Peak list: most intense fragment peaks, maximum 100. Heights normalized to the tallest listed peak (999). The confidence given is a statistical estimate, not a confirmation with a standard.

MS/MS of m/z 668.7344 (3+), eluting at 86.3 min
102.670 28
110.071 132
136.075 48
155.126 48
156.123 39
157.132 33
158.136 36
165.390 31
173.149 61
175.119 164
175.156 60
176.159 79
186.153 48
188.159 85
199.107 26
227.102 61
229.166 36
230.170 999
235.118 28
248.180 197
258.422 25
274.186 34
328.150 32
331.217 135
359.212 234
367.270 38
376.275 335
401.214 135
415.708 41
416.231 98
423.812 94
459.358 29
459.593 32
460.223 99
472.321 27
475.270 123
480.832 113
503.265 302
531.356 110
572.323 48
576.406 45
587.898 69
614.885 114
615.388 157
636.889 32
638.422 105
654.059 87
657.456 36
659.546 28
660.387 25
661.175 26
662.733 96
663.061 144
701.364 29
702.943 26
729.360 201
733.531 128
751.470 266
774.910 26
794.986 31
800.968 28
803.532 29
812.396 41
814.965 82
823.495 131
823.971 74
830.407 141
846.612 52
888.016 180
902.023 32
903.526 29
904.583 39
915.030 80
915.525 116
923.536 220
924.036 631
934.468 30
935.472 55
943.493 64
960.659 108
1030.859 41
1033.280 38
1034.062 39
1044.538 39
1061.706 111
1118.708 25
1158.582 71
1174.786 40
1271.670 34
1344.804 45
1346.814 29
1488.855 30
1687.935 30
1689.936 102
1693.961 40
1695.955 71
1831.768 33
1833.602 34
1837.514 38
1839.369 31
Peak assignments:
- 376.275: y1 +K[TMT6plex]
- 733.531: y2 +K[TMT6plex]
- 367.270: y2²⁺
- 846.612: y3 +L
- 423.812: y3²⁺
- 960.659: y4 +N
- 480.832: y4²⁺
- 1061.706: y5 +T
- 531.356: y5²⁺
- 1174.786: y6 +L
- 587.898: y6²⁺
- 638.422: y7²⁺ +T
- 702.943: y8²⁺ +E
- 751.470: y9²⁺ +P
- 794.986: y10²⁺ +S
- 823.495: y11²⁺ +G
- 359.212: b1 +[TMT6plex]-E
- 416.231: b2 +G
- 503.265: b3 +S
- 729.360: b5 +PE
- 830.407: b6 +T
- 943.493: b7 +L
- 1044.538: b8 +T
- 1158.582: b9 +N
- 1271.670: b10 +L
- 814.965: b11²⁺ +K[TMT6plex]
- 472.321: y4-NH3²⁺
- 812.396: b6-H2O
- 331.217: a1
- 475.270: a3
- 701.364: a5
- 662.733: precursor-H2O³⁺
- 663.061: precursor-NH3³⁺
- 328.150: int. PET
- 230.170: cleaved tag
Putative peptide: [TMT6plex]-EGSPETLTNLK[TMT6plex]K[TMT6plex], firm
Modifications: a TMT 6/10/11-plex tag on the N-terminus, a TMT 6/10/11-plex tag on K11 and a TMT 6/10/11-plex tag on K12
Molecular formula: C80[13C]12H157N18[15N]3O27
Theoretical neutral mass: 2003.1871 Da
Matched intensity: 51%
Bonds covered: 11 of 11
Protein match: Very-long-chain (3R)-3-hydroxyacyl-CoA dehydratase 3 (Hacd3, Q8K2C9)
Protein positions: 136-147
Measured neutral mass: 2003.181 Da
Residues the ladder does not order: none

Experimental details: Sample organism: Mus musculus. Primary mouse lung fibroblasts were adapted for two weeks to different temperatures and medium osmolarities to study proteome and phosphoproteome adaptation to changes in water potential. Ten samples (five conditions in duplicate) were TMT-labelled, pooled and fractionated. The proteins underwent trypsin digestion. These are HCD spectra acquired on Q Exactive.